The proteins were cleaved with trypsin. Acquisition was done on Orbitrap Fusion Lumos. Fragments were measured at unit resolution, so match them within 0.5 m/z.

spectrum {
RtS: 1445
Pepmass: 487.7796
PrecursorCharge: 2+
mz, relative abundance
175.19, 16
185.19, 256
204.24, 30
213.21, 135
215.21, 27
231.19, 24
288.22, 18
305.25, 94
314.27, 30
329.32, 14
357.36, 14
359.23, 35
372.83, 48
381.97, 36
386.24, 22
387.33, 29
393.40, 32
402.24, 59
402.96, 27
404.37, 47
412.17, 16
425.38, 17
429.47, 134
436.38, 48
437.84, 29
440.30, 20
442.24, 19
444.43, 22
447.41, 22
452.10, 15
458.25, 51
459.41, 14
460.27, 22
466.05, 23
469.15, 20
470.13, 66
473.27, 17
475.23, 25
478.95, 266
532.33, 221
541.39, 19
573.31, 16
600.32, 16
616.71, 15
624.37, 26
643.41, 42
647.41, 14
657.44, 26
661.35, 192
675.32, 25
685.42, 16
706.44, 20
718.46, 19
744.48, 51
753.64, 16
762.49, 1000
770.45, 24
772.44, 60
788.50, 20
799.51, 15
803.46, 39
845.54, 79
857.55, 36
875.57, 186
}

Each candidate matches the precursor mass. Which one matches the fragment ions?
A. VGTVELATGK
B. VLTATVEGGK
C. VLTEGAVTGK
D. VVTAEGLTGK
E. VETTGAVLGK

The peptide is VLTEGAVTGK (C). A count of matched b and y ions gives 6 for A, 8 for B, 12 for C, 6 for D and 3 for E.

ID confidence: firm, 99%
Peak identities:
m/z 185.19: a2
m/z 204.24: y2
m/z 213.21: b2
m/z 305.25: y3
m/z 314.27: b3
m/z 387.33: y4-NH3
m/z 404.37: y4
m/z 429.47: y9-H2O++
m/z 458.25: y5-NH3
m/z 459.41: y5-NH3 isotope
m/z 478.95: p-H2O++
m/z 532.33: y6
m/z 643.41: y7-H2O
m/z 661.35: y7
m/z 744.48: y8-H2O
m/z 762.49: y8
m/z 857.55: y9-H2O
m/z 875.57: y9